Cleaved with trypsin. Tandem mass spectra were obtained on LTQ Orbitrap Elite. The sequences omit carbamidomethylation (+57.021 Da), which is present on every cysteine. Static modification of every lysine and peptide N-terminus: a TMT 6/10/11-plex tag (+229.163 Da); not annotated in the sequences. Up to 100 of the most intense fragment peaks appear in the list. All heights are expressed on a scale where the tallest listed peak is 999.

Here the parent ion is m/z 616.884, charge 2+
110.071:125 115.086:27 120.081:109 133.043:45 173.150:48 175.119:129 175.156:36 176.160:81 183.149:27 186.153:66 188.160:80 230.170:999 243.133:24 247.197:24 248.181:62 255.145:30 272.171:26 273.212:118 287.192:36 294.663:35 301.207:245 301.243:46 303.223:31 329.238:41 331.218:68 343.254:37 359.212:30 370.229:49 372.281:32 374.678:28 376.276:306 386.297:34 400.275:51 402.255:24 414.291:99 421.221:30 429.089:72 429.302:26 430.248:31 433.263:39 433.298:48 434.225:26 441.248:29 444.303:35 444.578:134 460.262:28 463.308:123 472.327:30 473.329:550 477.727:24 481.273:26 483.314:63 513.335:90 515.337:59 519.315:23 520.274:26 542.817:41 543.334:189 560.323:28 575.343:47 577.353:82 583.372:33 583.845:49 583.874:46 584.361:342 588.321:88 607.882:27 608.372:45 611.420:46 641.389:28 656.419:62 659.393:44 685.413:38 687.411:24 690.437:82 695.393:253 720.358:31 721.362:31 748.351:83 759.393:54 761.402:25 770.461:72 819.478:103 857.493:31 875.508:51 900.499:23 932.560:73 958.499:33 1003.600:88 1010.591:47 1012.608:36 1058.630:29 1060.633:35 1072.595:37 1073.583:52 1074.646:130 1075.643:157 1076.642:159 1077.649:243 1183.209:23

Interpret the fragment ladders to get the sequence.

Precursor: m/z 616.884; charge: 2+; neutral mass: 1231.753 Da.

y series, read from the C-terminus, beginning at water plus a proton (19.018):
y1 376.276: +357.258 = K(+229.16)
y2 463.308: +87.032 = S
y3 577.353: +114.045 = N
y4 690.437: +113.084 = L/I
y5 819.478: +129.041 = E
y6 932.560: +113.082 = L/I
Remaining mass between the last y ion and MH+: 300.20 = A with the terminal +229.16

b series read N-terminus first; origin at a proton (1.007):
b1 301.207: +300.200 = A with the terminal +229.16
b2 414.291: +113.084 = L/I
b3 543.334: +129.043 = E
b4 656.419: +113.085 = L/I
b5 770.461: +114.042 = N
b6 857.493: +87.032 = S
Spacing between the final b ion and MH+ minus water: 357.26 = K(+229.16)

The matching peptide is ALELNSK; 1231.754 Da is its calculated mass. The steps do not tell L from I, so the letters chosen there are not shown by the ladders.

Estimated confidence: 99%
Identified fragments: cleaved tag (230.17) | a1 (273.21) | b1 (301.21) | y1 (376.28) | a2 (386.30) | b2 (414.29) | y2 (463.31) | a3 (515.34) | b3 (543.33) | y3-NH3 (560.32) | y3 (577.35) | p-H2O²⁺ (607.88) | p-NH3²⁺ (608.37) | b4 (656.42) | y4 (690.44) | b5 (770.46) | y5 (819.48) | b6 (857.49) | y6 (932.56)